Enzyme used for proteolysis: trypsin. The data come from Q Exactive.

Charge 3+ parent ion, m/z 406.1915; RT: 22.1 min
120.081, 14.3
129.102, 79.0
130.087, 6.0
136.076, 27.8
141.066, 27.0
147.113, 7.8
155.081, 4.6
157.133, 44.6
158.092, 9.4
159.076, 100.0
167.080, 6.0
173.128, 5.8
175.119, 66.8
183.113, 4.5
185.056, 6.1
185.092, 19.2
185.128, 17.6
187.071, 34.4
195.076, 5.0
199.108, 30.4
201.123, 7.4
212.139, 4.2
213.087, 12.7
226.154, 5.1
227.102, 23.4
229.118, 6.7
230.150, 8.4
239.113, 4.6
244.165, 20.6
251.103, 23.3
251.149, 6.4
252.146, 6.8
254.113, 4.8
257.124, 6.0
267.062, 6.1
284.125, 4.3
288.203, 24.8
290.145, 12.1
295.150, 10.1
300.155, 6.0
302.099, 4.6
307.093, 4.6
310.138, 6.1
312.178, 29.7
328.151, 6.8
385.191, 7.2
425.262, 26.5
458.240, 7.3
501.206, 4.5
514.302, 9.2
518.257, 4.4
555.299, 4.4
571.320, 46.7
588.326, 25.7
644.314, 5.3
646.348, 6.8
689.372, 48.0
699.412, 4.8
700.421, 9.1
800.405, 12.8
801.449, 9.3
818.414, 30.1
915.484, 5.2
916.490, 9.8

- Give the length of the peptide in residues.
  Peptide length = 10 residues.

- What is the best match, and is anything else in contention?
  DADPETYLHR
Probability: 0.99

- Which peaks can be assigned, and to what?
  136.076 [imm. Y], 158.092 [y1-NH3], 159.076 [a2], 175.119 [y1], 185.092 [internal-DP-CO], 187.071 [b2], 199.108 [internal-PE-CO], 213.087 [internal-DP], 227.102 [internal-PE], 251.149 [internal-LH], 284.125 [internal-ADP], 295.150 [y2-NH3], 302.099 [b3], 310.138 [internal-PET-H2O], 312.178 [y2], 328.151 [internal-PET], 425.262 [y3], 458.240 [y7^2], 588.326 [y4], 689.372 [y5], 800.405 [y6-H2O], 818.414 [y6]